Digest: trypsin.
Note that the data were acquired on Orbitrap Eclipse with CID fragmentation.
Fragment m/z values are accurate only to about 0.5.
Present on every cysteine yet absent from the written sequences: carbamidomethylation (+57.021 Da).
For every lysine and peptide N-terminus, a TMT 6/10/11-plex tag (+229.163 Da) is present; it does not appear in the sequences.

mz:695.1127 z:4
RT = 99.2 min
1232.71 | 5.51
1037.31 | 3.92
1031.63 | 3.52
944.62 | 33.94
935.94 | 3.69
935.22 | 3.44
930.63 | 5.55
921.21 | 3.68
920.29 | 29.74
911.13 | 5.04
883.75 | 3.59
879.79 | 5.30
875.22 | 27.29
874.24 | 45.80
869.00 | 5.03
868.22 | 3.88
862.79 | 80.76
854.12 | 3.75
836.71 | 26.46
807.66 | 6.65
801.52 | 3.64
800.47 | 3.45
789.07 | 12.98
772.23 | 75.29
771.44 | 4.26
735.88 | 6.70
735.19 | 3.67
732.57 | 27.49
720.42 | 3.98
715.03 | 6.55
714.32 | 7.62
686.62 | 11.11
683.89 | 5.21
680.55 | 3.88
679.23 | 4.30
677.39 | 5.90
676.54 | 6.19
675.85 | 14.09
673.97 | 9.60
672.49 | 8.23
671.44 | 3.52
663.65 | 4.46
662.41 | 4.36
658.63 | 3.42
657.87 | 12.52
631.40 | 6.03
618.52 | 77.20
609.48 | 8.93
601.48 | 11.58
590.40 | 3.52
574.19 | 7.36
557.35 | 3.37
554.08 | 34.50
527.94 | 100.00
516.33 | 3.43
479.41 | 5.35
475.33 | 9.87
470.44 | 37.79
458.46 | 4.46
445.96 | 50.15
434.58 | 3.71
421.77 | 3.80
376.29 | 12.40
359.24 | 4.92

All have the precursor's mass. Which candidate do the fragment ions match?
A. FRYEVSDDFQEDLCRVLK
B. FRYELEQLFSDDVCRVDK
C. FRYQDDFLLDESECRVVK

C. The b and y ions that match come to 5 for A, 8 for B and 22 for C.

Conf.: firm
Peak annotations:
527.94 b6++
862.79 y12++
618.52 y8++
772.23 b10++
445.96 y5++
470.44 b5++
554.08 y7++
944.62 b13++
920.29 y13++
732.57 y10++
836.71 b11++
675.85 y9++
789.07 y11++
657.87 b8++
376.29 y1
601.48 b7++
475.33 y2
359.24 y1-NH3
516.33 b2-NH3
557.35 y3-NH3